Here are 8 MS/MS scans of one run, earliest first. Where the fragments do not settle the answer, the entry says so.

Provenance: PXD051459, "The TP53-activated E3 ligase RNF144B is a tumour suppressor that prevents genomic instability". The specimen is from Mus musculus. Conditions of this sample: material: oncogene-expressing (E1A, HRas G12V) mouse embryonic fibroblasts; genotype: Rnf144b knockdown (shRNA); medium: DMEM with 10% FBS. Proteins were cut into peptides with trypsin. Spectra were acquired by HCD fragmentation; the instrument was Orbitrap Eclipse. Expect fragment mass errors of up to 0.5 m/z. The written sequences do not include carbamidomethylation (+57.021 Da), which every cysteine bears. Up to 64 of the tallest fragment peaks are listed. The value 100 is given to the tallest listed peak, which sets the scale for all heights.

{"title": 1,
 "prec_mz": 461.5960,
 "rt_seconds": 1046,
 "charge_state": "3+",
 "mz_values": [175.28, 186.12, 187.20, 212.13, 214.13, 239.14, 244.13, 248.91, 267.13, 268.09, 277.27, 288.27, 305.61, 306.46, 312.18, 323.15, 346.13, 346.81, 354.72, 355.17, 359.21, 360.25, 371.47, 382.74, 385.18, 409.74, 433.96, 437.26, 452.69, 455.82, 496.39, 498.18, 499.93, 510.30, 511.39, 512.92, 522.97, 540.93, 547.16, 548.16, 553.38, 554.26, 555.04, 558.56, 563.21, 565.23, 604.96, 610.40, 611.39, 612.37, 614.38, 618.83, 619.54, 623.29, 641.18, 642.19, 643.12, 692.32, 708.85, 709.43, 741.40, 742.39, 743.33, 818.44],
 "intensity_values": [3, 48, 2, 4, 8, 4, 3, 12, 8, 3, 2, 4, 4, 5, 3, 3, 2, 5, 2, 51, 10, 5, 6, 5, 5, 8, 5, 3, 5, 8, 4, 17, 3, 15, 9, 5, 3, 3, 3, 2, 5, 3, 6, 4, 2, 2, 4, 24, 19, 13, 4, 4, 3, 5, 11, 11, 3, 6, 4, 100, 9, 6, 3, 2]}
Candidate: AVKSKTGPGEHLR selected as M+3 (0.70)
Labelled peaks:
| m/z | ion |
|---|---|
| 355.17 | y6^2+ |
| 498.18 | y9^2+ |
| 288.27 | y2 |

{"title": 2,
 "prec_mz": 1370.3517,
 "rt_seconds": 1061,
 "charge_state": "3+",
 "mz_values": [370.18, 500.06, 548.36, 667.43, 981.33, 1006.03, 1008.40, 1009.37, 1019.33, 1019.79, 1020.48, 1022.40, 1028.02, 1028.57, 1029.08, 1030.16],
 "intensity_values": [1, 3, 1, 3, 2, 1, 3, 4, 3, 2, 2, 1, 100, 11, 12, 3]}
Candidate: DAALEAVRSQAARWELPLTIVAYEDLFGGWTM[Oxidation]DAVAR selected as M+1 (0.15) / DNNPVVM[Oxidation]LEN[Deamidated]ELMYGVAFELPAEAQSKDFLIPIGKAK selected as M+1 (0.15) / DN[Deamidated]NPVVM[Oxidation]LENELMYGVAFELPAEAQSKDFLIPIGKAK selected as M+1 (0.10) / DNN[Deamidated]PVVM[Oxidation]LENELMYGVAFELPAEAQSKDFLIPIGKAK selected as M+1 (0.10)
Labelled peaks (best match):
| m/z | ion |
|---|---|
| 500.06 | b5 |
| 1022.40 | y9 |

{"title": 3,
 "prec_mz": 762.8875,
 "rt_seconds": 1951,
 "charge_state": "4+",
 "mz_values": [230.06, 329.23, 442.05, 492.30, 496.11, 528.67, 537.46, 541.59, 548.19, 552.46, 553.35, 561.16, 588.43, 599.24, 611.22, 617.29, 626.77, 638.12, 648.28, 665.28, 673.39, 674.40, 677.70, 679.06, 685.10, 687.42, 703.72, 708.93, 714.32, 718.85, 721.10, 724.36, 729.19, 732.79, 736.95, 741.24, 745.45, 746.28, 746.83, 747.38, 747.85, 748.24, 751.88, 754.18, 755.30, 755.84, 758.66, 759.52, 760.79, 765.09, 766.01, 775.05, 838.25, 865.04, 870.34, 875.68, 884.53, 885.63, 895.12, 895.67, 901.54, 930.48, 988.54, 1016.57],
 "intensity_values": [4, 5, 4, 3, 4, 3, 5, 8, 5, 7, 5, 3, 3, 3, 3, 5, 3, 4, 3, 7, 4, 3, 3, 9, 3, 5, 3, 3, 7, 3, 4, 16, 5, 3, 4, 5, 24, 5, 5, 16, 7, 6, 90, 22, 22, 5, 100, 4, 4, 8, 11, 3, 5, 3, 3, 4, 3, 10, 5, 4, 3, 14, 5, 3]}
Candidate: QGLELPLPNRDSEVLSPM[Oxidation]ADESLAVSHK (0.50)
Labelled peaks:
| m/z | ion |
|---|---|
| 758.66 | prec-H2O^4+ |
| 766.01 | b14-H2O^2+ |

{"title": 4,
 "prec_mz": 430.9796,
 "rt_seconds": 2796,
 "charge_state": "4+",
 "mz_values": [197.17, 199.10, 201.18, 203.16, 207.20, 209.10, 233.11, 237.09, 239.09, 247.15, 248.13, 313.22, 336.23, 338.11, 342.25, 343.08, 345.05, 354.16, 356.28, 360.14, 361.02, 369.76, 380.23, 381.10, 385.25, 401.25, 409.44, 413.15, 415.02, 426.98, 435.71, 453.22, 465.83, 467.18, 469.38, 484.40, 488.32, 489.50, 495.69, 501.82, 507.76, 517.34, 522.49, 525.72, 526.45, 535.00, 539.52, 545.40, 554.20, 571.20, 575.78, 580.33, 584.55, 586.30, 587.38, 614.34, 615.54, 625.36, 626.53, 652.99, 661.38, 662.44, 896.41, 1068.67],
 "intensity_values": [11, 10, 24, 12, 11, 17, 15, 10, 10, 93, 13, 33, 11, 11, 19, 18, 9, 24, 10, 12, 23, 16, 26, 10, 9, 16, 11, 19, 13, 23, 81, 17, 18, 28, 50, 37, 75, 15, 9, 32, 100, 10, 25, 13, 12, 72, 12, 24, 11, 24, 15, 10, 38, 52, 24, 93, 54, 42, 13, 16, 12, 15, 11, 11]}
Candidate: SLDTHVTN[Deamidated]NLHSIIR (0.55) / SLDTHVTNN[Deamidated]LHSIIR (0.40)
Source protein: Tubulin--tyrosine ligase-like protein 12 (Ttll12, Q3UDE2)
Residues: 421-435
Taxon: Mus musculus
Labelled peaks (best match):
| m/z | ion |
|---|---|
| 507.76 | y13^3+ |
| 488.32 | y4 |
| 535.00 | y9^2+ |
| 469.38 | y12^3+ |
| 625.36 | y5 |
| 584.55 | y10^2+ |
| 484.40 | y8^2+ |
| 313.22 | y5^2+ |
| 201.18 | b2 |
| 401.25 | y3 |
| 652.99 | y11^2+ |
| 489.50 | y4 isotope |
| 626.53 | y5 isotope |
| 554.20 | b5 |
| 1068.67 | y9 |

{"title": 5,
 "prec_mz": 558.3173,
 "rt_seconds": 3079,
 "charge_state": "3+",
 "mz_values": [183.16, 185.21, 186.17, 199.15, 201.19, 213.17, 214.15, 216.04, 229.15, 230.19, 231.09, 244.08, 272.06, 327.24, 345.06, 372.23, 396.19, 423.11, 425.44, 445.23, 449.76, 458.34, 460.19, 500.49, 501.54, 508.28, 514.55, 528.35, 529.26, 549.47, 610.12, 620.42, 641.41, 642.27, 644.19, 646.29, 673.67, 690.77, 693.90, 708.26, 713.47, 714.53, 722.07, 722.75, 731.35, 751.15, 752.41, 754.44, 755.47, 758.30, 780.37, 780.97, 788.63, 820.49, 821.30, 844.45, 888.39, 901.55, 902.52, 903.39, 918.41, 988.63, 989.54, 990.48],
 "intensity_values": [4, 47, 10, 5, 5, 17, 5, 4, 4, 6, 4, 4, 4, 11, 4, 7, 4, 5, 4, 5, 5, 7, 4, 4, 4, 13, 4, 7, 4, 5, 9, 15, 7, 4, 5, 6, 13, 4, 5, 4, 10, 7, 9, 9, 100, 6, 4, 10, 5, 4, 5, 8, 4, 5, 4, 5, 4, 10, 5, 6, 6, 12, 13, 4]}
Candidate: LVN[Deamidated]GATQSFIIRPQK (0.60) / LVNGATQ[Deamidated]SFIIRPQK (0.30)
Source protein: Focal adhesion kinase 1 (Ptk2, P34152)
Residues: 350-364
Taxon: Mus musculus
Labelled peaks (best match):
| m/z | ion |
|---|---|
| 731.35 | y13^2+ |
| 185.21 | a2 |
| 213.17 | b2 |
| 673.67 | y12^2+ |
| 988.63 | y8 |
| 754.44 | y6 |
| 901.55 | y7 |
| 722.07 | y13-H2O^2+ |
| 641.41 | y5 |
| 528.35 | y4 |
| 372.23 | y3 |
| 755.47 | y6 isotope |
| 902.52 | y7 isotope |
| 460.19 | b9^2+ |
| 642.27 | y5 isotope |

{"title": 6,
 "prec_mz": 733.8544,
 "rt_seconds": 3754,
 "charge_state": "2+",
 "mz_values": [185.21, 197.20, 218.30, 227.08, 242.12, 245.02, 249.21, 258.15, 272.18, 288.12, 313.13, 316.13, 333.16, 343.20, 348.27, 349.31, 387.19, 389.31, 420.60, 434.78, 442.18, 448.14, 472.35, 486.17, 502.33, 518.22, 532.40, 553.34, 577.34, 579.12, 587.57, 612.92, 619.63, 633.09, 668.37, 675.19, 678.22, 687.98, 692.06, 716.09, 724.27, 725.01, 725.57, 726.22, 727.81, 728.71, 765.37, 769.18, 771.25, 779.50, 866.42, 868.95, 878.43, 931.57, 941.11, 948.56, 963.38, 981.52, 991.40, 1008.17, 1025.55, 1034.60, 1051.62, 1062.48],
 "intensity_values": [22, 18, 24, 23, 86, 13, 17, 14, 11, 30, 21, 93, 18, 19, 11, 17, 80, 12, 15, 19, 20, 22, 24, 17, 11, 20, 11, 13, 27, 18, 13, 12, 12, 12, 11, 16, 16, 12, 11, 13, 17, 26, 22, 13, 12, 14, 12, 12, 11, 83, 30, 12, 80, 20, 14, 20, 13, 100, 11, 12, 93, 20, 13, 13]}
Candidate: GLAVTFVSDEN[Deamidated]DAK (0.98)
Theoretical neutral mass: 1465.6937 Da
Cleavages seen: 8 of 13
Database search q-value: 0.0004
Source protein: ATP-dependent RNA helicase DDX39A (Ddx39a, Q8VDW0)
Residues: 384-397
Taxon: Mus musculus
Residues the ladder does not order: G1-A3, V4-T5, S8-D9, A13-K14
Labelled peaks:
| m/z | ion |
|---|---|
| 1025.55 | y9 |
| 242.12 | b3 |
| 779.50 | y7 |
| 878.43 | y8 |
| 577.34 | y5 |
| 725.01 | prec-H2O^2+ |
| 218.30 | y2 |
| 448.14 | y4 |
| 442.18 | b5 |
| 333.16 | y3 |

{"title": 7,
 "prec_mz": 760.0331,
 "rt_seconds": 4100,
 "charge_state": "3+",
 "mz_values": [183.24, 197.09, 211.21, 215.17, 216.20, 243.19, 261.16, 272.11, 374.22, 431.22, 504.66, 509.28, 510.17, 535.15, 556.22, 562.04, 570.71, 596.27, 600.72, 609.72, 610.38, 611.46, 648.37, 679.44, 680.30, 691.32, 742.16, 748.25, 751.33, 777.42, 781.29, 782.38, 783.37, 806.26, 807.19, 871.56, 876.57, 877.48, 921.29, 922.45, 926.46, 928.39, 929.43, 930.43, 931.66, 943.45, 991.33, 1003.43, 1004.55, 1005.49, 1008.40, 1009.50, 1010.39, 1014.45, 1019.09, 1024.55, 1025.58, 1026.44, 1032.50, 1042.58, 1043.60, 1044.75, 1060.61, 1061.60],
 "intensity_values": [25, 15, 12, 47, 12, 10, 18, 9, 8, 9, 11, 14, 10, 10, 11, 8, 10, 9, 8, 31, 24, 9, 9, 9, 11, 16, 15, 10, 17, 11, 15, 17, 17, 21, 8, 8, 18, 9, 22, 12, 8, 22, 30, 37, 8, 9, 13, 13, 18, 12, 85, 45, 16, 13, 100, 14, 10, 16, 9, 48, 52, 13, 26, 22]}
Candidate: EIGNLLHPSVPISN[Deamidated]DEDADNK (0.95)
Theoretical neutral mass: 2277.0761 Da
Cleavages seen: 9 of 20
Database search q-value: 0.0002
Source protein: Serine--tRNA ligase, cytoplasmic (Sars1, P26638)
Residues: 134-154
Taxon: Mus musculus
Residues the ladder does not order: E1-I2, G3-L5, L6-H7, P8-V10, P11-I12, E16-D19, N20-K21
Labelled peaks:
| m/z | ion |
|---|---|
| 1008.40 | y9 |
| 1042.58 | b10-H2O |
| 215.17 | a2 |
| 609.72 | y11^2+ |
| 1060.61 | b10 |
| 1061.60 | b10 isotope |
| 921.29 | y8 |
| 806.26 | y7 |
| 261.16 | y2 |
| 876.57 | y16^2+ |
| 751.33 | y14^2+ |
| 691.32 | y6 |
| 509.28 | b5-H2O |
| 991.33 | y9-NH3 |
| 922.45 | y8 isotope |
| 504.66 | y9^2+ |
| 777.42 | b7 |
| 243.19 | b2 |
| 272.11 | a3 |
| 679.44 | b13^2+ or y19^3+ |
| 807.19 | y7 isotope |

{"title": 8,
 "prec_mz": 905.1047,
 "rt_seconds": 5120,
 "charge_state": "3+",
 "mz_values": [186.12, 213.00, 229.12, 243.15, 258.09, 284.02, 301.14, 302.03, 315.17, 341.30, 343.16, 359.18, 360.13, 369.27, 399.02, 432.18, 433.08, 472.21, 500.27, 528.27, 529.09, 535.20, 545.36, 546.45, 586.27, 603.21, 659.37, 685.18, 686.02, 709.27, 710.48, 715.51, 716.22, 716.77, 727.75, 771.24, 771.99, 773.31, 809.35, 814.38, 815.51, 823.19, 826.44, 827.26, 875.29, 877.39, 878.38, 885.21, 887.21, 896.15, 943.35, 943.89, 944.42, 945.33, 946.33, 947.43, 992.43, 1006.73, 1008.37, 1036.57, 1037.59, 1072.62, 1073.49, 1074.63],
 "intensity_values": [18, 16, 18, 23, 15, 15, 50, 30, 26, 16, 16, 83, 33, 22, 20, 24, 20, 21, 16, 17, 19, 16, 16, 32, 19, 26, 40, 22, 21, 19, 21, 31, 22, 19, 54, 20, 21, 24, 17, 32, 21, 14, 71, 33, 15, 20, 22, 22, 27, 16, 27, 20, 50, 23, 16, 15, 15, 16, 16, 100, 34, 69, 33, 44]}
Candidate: ELSIHFVPGCCQ[Deamidated]LVEEEVNIPSR (0.90)
Theoretical neutral mass: 2712.2887 Da
Cleavages seen: 12 of 22
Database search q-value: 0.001
Source protein: Methionine adenosyltransferase 2 subunit beta (Mat2b, Q99LB6)
Residues: 7-29
Taxon: Mus musculus
Residues the ladder does not order: E1-L2, S3-V7, G9-Q12, P21-R23
Labelled peaks:
| m/z | ion |
|---|---|
| 359.18 | y3 |
| 826.44 | b7 |
| 1072.62 | y9 |
| 944.42 | y16^2+ |
| 827.26 | b7 isotope |
| 1073.49 | y9 isotope |
| 814.38 | y7 |
| 715.51 | b12^2+ |
| 943.35 | y8 |
| 243.15 | b2 |
| 472.21 | y4 |
| 771.99 | b13^2+ |
| 815.51 | y7 isotope |
| 709.27 | b6-H2O |
| 586.27 | y5 |
| 896.15 | y15^2+ |
| 343.16 | y6^2+ |